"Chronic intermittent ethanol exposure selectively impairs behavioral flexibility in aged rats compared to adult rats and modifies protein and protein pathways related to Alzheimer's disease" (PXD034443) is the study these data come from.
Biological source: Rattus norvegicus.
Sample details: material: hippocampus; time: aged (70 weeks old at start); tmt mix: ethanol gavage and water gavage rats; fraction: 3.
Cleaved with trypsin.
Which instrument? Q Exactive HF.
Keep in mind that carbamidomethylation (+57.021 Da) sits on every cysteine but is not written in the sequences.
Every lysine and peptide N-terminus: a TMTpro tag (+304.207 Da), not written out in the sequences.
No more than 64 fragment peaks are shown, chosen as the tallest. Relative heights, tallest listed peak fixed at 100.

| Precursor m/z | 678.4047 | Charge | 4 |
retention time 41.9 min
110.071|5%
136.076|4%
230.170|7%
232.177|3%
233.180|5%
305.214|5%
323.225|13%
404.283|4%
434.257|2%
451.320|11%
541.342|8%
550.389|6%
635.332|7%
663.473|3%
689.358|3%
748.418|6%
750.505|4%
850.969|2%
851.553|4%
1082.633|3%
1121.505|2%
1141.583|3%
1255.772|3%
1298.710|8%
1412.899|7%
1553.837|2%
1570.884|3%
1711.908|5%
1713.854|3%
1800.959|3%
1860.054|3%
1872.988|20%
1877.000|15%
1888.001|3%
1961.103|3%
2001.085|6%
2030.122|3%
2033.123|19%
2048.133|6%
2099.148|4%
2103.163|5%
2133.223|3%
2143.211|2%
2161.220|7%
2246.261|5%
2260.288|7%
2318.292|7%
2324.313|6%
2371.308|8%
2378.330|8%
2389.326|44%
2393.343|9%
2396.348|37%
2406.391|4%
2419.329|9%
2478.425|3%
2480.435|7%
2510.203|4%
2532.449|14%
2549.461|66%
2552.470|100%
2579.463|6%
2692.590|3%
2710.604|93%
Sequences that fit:
- EKSETDKETSLVK - good
PTMs: only the fixed ones
Chemical formula: C94[13C]28H208N20[15N]8O38
Calculated monoisotopic mass: 2709.5907 Da
Error: -0.4 ppm
Intensity explained: 26%
Bond coverage: 8 of 12
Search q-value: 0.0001
Precursor neutral mass: 2709.590 Da
Residues the ladder does not order: K2-E4, T5-D6, K7-E8
Annotation: intact tag (305.21); b1+ (434.26); y1+ (451.32); y2+ (550.39); y3+ (663.47); y4+ (750.51); y5+ (851.55); b4+ (1082.63); b6+ (1298.71); y7+ (1412.90); b8+ (1860.05); b9+ (1961.10); b10-H2O+ (2030.12); b10+ (2048.13); a11+ (2133.22); b11-H2O+ (2143.21); b11+ (2161.22); b12+ (2260.29); prec+ (2710.60)